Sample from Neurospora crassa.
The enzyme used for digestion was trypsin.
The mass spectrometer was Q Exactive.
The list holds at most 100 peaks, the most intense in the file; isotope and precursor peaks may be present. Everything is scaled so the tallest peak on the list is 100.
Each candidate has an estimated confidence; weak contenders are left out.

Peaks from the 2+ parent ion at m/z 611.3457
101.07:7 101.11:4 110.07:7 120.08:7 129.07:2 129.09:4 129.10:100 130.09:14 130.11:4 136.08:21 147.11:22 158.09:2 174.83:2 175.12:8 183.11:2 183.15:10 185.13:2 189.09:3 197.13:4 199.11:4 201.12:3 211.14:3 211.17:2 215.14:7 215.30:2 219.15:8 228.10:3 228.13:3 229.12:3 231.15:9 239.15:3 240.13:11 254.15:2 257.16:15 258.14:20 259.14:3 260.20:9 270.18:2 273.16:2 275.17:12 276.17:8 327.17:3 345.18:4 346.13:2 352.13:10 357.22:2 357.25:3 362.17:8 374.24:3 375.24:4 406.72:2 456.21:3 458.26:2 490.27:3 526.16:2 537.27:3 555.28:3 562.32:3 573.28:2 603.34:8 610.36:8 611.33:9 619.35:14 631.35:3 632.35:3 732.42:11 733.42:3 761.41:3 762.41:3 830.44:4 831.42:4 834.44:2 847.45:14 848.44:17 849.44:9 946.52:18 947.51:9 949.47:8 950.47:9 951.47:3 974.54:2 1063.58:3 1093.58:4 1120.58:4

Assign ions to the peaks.
* 101.07 = imm. Q
* 101.11 = a1
* 120.08 = imm. F
* 129.10 = y1-H2O
* 130.09 = y1-NH3
* 130.11 = y1-H2O 13C
* 147.11 = y1
* 257.16 = y2-H2O
* 258.14 = y2-NH3
* 259.14 = y2-NH3 13C
* 275.17 = y2
* 276.17 = b2
* 345.18 = GSTV internal
* 357.22 = b3-H2O
* 362.17 = FVD internal
* 374.24 = y3
* 375.24 = b3
* 458.26 = y4-NH3
* 490.27 = b4
* 562.32 = y5
* 603.34 = b5
* 619.35 = y6
* 732.42 = y7
* 733.42 = y7 13C
* 830.44 = b8-H2O
* 831.42 = b8-NH3
* 847.45 = y8
* 848.44 = b8
* 849.44 = b8 13C
* 946.52 = y9
* 947.51 = b9
* 1093.58 = y10

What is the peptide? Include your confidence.
1. KFVDIGSTVQK [0.99]

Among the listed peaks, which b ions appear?
b2, b3, b4, b5, b8 and b9.

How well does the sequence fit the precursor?
Referenced to the computed m/z of 611.3455, the error is +0.3 ppm.

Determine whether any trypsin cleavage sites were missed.
1 missed, following K1.

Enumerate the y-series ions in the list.
y1, y2, y3, y5, y6, y7, y8, y9 and y10.